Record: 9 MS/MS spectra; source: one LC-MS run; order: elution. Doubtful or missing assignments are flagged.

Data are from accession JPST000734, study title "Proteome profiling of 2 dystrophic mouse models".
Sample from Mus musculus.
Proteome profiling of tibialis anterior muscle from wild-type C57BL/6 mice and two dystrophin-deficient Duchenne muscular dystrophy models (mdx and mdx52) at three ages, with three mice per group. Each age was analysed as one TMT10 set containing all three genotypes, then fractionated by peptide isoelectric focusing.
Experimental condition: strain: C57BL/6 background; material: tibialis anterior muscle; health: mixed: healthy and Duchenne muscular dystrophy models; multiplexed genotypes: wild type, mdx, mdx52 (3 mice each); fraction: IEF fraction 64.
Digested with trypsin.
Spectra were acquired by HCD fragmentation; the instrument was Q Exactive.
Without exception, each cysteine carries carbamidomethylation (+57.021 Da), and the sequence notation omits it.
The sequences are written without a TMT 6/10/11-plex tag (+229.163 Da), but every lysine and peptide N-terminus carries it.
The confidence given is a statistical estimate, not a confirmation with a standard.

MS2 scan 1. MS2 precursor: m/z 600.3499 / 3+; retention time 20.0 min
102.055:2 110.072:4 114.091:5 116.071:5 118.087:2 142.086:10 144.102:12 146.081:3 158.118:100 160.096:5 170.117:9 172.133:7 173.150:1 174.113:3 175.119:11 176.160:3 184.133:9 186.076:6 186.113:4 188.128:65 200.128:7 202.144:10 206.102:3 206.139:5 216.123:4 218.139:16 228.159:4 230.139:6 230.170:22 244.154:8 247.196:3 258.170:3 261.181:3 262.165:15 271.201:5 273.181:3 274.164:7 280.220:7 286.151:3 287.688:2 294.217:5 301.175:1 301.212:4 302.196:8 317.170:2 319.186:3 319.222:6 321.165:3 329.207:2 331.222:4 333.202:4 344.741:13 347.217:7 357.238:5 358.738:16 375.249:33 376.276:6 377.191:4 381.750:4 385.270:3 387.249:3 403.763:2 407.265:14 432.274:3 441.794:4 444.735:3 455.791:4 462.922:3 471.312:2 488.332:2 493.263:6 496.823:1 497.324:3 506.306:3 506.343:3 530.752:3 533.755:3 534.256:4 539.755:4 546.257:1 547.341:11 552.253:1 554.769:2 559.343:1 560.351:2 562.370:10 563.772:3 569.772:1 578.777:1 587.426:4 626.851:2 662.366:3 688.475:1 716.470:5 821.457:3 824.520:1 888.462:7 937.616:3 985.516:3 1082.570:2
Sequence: KEPPPEDGNK at M+1 - leaning
Matched peaks:
230.170: tag ion
358.738: b2++
407.265: b3++
547.341: y3
888.462: y6
493.263: y7++
376.276: y1
294.217: b1++
716.470: b2
455.791: b4++
587.426: b1
444.735: y6++
662.366: y4
985.516: y7
102.055: imm E
1082.570: y8
688.475: a2

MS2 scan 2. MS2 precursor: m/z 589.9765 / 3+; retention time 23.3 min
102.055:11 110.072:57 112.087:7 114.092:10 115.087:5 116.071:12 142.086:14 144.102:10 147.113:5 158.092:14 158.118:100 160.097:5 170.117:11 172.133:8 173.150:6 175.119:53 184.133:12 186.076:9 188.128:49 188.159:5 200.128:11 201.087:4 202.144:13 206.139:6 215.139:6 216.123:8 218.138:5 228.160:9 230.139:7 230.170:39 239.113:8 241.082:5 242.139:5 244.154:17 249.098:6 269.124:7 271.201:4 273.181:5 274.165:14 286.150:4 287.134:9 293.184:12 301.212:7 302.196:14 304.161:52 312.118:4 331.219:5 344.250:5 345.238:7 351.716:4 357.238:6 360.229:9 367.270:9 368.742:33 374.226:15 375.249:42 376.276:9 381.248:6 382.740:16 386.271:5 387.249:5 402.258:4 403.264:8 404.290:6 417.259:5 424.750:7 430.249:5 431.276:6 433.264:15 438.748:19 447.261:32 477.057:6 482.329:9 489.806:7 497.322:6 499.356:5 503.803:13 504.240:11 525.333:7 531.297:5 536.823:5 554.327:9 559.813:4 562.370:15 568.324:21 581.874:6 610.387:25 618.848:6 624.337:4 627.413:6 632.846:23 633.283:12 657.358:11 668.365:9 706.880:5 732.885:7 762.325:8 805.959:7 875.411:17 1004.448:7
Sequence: R(me)VQHELEEAEER - leaning
Matched peaks:
110.072: imm H
175.119: y1
304.161: y2
230.170: tag ion
447.261: b5++
610.387: b3-NH3
632.846: b8++
568.324: b7++
438.748: b5-NH3++
875.411: y7
382.740: b4++
374.226: b4-NH3++
158.092: y1-NH3
503.803: b6++
633.283: y5
504.240: y4
102.055: imm E
668.365: b9++
482.329: b2-NH3
287.134: y2-NH3
762.325: y6
112.087: imm R-NH3
732.885: b10++
1004.448: y8
627.413: b3
499.356: b2
624.337: b8-NH3++
559.813: b7-NH3++
286.150: y2-H2O

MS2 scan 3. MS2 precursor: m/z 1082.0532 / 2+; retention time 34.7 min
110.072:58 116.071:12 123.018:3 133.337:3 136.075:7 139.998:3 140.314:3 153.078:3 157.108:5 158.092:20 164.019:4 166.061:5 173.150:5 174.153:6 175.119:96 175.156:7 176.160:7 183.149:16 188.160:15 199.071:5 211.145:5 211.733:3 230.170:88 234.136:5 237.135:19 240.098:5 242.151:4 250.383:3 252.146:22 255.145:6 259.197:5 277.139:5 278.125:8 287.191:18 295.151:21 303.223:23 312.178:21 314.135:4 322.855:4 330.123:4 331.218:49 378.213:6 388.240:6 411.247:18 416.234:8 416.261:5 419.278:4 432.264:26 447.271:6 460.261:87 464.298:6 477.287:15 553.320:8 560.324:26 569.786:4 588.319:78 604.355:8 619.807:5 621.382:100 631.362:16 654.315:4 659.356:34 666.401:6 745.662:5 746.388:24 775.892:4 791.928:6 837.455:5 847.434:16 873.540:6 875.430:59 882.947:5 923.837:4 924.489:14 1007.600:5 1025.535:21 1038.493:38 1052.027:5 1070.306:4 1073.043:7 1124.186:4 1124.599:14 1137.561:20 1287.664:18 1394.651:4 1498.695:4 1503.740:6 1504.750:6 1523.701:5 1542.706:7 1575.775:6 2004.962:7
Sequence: TEQASEYVTSSEPIVHR at M+1 - confident
Intensity explained: 77%
Matched peaks:
621.382: y5
175.119: y1
230.170: tag ion
460.261: b2
588.319: b3
875.430: b6
110.072: imm H
331.218: b1
1038.493: b7
659.356: b4
560.324: a3
432.264: a2
746.388: b5
303.223: a1
295.151: y2-NH3
1025.535: y9
312.178: y2
158.092: y1-NH3
1137.561: b8
237.135: int VH
1287.664: y11
411.247: y3
631.362: a4
183.149: int PI-CO
847.434: a6
1124.599: y10
924.489: y8
604.355: y5-NH3
136.075: imm Y
1073.043: p-NH3++
1504.750: y13 isotope
1503.740: y13
447.271: int PIVH
157.108: y1-H2O
211.145: int PI
1523.701: b12-H2O
837.455: y7
1394.651: b11-H2O
314.135: int SEP

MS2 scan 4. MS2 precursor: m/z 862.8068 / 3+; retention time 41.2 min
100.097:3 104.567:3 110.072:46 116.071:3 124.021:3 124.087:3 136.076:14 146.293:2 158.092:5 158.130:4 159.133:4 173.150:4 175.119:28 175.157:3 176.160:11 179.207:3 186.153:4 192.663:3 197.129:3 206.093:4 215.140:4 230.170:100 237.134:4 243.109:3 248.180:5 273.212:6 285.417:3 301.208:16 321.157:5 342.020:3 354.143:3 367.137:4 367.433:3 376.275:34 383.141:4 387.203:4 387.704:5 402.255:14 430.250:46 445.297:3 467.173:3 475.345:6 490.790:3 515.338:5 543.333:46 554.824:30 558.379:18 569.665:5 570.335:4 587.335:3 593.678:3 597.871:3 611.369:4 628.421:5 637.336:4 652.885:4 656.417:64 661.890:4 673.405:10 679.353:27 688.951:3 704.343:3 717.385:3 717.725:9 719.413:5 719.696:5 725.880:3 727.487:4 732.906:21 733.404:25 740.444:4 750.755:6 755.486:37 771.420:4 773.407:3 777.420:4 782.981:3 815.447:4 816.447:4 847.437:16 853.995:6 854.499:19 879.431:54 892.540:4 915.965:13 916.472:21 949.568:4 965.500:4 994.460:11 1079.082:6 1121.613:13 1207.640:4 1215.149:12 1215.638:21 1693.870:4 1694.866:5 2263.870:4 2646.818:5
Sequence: AELLVHGGDKLDAENQVYR at M+1 - confident
Intensity explained: 67%
Matched peaks:
230.170: tag ion
656.417: b4
879.431: y7
110.072: imm H
543.333: b3
430.250: b2
755.486: b5
175.119: y1
679.353: y5
733.404: y10++ isotope
916.472: y14++ isotope
732.906: y10++
854.499: b12++ isotope
301.208: b1
847.437: y13++
136.076: imm Y
402.255: a2
1121.613: b9
915.965: y14++
994.460: y8
853.995: b12++
273.212: a1
515.338: a3
158.092: y1-NH3
628.421: a4
1694.866: y13 isotope
321.157: y2-NH3
965.500: y15++
727.487: a5
892.540: b6
367.137: int HGGD
237.134: int VH
1693.870: y13
949.568: b7
587.335: int GGDK
243.109: int NQ

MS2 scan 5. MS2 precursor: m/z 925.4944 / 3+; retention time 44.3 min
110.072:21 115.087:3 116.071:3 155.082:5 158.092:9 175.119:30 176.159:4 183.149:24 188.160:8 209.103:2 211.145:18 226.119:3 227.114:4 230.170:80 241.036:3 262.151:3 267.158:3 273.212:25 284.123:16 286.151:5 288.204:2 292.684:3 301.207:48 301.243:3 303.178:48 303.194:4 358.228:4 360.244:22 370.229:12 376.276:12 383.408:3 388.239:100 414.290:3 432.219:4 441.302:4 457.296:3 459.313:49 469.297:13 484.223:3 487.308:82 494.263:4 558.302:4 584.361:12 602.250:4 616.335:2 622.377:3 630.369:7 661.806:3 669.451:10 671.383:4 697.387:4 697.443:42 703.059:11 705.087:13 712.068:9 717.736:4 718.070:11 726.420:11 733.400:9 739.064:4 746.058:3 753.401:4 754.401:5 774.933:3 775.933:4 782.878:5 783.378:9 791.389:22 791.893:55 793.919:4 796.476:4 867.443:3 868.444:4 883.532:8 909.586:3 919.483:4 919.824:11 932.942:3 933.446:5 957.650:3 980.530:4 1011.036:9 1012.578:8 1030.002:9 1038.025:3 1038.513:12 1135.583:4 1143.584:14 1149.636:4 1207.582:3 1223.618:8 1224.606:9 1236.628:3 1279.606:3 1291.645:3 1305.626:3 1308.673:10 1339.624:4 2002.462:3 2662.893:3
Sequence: ASVPIPIPADSRDN(deam)ELNHAIEQR at M+2 - fairly confident
Intensity explained: 68%
Matched peaks:
388.239: b2
487.308: b3
230.170: tag ion
459.313: a3
301.207: b1
303.178: y2
697.443: b5
175.119: y1
273.212: a1
183.149: int PI-CO
360.244: a2
110.072: imm H
211.145: int PI
284.123: int PAD
1143.584: y20++
469.297: b3-H2O
370.229: b2-H2O
584.361: b4
1038.513: y18++
669.451: a5
783.378: y13-H2O++ isotope
1224.606: y10
1030.002: y18-NH3++
158.092: y1-NH3
754.401: y6 isotope
933.446: y16++
782.878: y13-H2O++
286.151: y2-NH3
868.444: y7 isotope
432.219: y3
980.530: y8
1339.624: y11
494.263: int PIPAD
753.401: y6
1236.628: y22++
774.933: b13++
661.806: y11-NH3++
867.443: y7
209.103: int HA

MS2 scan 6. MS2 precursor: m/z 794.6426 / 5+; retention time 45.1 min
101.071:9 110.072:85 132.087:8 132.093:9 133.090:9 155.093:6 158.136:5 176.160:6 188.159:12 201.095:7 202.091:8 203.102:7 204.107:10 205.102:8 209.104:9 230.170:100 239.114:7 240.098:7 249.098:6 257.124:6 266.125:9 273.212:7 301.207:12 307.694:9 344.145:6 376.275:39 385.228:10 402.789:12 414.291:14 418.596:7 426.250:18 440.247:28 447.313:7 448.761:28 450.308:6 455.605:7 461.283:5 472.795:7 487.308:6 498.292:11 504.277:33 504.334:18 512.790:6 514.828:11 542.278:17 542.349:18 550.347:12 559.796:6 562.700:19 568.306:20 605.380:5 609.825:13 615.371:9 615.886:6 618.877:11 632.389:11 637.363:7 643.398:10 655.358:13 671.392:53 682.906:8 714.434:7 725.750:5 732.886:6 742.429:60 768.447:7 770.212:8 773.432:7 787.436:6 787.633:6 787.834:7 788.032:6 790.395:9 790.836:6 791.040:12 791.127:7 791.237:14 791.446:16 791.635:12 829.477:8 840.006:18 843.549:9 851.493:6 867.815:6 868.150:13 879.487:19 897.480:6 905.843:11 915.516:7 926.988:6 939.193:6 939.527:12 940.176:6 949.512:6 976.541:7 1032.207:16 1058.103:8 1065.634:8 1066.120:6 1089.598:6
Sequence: ALQEAHQQTLDDLQAEEDKVN(deam)SLSKLK - tentative or ALQEAHQQTLDDLQ(deam)AEEDKVNSLSKLK - doubtful or ALQEAHQQTLDDLQAEEDKVNSLSKLK at M+1 - doubtful
Either deamidation, or the instrument picked a heavier isotope.
Matched peaks, taking the likeliest candidate:
230.170: tag ion
110.072: imm H
742.429: b5
671.392: b4
376.275: y1
504.277: b7++
440.247: b6++
568.306: b8++
879.487: b6
542.349: b3
414.291: b2
791.237: p-NH3^5
609.825: b9-H2O++
791.040: p-H2O^5
301.207: b1
643.398: a4
101.071: imm Q
790.395: b12++
714.434: a5
273.212: a1
732.886: b11++
559.796: b8-NH3++
851.493: a6
344.145: int LDD

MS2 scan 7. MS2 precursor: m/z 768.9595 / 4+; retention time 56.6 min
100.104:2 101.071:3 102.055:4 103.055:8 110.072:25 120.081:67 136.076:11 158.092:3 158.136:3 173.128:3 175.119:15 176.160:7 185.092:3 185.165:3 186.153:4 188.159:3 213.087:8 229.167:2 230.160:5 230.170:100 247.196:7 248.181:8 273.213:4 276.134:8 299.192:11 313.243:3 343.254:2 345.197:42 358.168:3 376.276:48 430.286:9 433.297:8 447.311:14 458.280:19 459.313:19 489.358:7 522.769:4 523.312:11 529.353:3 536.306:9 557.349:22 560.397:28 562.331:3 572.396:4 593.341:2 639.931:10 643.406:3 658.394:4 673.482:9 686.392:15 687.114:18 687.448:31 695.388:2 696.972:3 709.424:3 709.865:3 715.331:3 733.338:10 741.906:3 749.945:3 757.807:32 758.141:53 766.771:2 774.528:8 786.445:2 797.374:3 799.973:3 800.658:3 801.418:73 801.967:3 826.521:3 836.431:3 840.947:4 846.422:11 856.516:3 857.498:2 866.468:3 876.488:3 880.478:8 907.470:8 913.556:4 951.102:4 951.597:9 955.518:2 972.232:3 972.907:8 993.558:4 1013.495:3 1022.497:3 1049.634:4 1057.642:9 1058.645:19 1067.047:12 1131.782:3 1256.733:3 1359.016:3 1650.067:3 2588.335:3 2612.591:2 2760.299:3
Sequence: DIVEDPDKFYIFKTILAK at M+1 - confident
Intensity explained: 66%
Matched peaks:
230.170: tag ion
801.418: b5
120.081: imm F
758.141: y13+++ isotope
376.276: y1
345.197: b1
757.807: y13+++
687.448: y11+++ isotope
560.397: y3
557.349: b3
458.280: b2
459.313: int KT
687.114: y11+++
686.392: b4
447.311: y2
136.076: imm Y
639.931: y7++
673.482: y4
430.286: a2
774.528: y5
213.087: int DP
880.478: int PDKFY
993.558: int PDKFYI
102.055: imm E
840.947: b10++
658.394: a4
572.396: int KTI
1131.782: y6
185.092: int DP-CO
1013.495: b7
529.353: a3
766.771: b13+++

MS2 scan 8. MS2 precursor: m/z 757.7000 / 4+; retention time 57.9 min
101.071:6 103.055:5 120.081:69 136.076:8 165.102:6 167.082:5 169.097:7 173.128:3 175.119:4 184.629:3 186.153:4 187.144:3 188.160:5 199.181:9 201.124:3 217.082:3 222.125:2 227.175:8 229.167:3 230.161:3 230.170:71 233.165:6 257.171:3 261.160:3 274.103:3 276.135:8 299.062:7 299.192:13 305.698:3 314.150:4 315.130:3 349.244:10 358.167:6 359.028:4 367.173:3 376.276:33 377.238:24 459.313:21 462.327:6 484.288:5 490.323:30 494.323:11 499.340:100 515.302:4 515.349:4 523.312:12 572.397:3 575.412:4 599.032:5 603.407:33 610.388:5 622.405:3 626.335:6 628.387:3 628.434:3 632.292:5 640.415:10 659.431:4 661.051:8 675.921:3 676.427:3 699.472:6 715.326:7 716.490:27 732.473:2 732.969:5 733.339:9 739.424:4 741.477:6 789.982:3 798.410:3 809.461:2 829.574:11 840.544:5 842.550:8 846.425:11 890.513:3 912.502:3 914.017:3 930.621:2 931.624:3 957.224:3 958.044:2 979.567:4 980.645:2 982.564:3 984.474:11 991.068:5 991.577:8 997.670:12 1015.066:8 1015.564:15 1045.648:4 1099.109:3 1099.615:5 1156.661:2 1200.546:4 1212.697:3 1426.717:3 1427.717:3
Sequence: FLILITDGEAQDIVRDPAIALRK at M+2 - tentative or FLILITDGEAQDIVRDPALALRK at M+2 - tentative or FLILITDGEAQ(deam)DIVRDPAIALRK at M+1 - doubtful
Matched peaks, taking the likeliest candidate:
499.340: y7++
230.170: tag ion
120.081: imm F
603.407: b3
376.276: y1
490.323: b2
716.490: b4
377.238: b1
1015.564: b16++ isotope
997.670: y7
829.574: b5
494.323: y11+++
349.244: a1
199.181: int LI-CO
1015.066: b16++
991.577: y16++ isotope
227.175: int LI
661.051: y16+++
169.097: int PA
699.472: y4-NH3
462.327: a2
101.071: imm Q
991.068: y16++
484.288: int DIVR
599.032: y14+++
732.969: y11-NH3++ isotope
1099.615: b18++ isotope
1045.648: b7
575.412: a3
515.349: y2-NH3
676.427: y10-NH3++ isotope
1099.109: b18++
628.434: y3-NH3
675.921: y10-NH3++
217.082: int TD
315.130: int AQD
274.103: int TDG
622.405: int PAIALR
982.564: y16-NH3++
931.624: b6 isotope
789.982: y12-NH3++
980.645: y7-NH3
930.621: b6
732.473: y11-NH3++

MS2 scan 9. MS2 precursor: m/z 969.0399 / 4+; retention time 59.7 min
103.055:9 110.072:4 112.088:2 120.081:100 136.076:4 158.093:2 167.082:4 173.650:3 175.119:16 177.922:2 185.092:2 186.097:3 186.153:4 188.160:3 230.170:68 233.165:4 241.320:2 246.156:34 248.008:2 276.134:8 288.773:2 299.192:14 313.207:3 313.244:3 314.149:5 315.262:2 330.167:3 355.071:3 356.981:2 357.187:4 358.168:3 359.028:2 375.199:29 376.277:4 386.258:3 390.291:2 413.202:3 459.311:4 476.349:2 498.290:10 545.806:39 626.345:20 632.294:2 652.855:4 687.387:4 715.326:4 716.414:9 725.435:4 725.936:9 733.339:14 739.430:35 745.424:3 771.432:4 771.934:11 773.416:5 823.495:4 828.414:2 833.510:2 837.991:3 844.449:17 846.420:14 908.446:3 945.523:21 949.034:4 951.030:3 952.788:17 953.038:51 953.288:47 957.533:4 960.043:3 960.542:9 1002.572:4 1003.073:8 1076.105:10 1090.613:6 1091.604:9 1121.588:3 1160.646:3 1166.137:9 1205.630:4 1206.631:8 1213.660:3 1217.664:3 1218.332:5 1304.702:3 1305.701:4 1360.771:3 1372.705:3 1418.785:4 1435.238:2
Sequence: M(ox)ANQFALYKPVTDLFLQLVDSGKVDEAR at M+1 - fairly confident
Intensity explained: 65%
Matched peaks:
120.081: imm F
230.170: tag ion
953.038: p-CH4SO++++ isotope
953.288: p-CH4SO++++ 2nd isotope
545.806: y8++
246.156: y2
375.199: y3
626.345: b4-CH4SO
844.449: b6-CH4SO
952.788: p-CH4SO++++
175.119: y1
771.934: b9++ isotope
498.290: b3-CH4SO
960.542: y15++ isotope
1166.137: y19++
1206.631: y9 isotope
1090.613: y8
773.416: b5-CH4SO
136.076: imm Y
957.533: b7-CH4SO
357.187: y3-H2O
1205.630: y9
1305.701: y10 isotope
652.855: y10++
771.432: b9++
1304.702: y10
358.168: y3-NH3
413.202: int PVTD
330.167: int TDL
951.030: y15-H2O++
960.043: y15++
908.446: b6
158.093: y1-NH3
112.088: imm R-NH3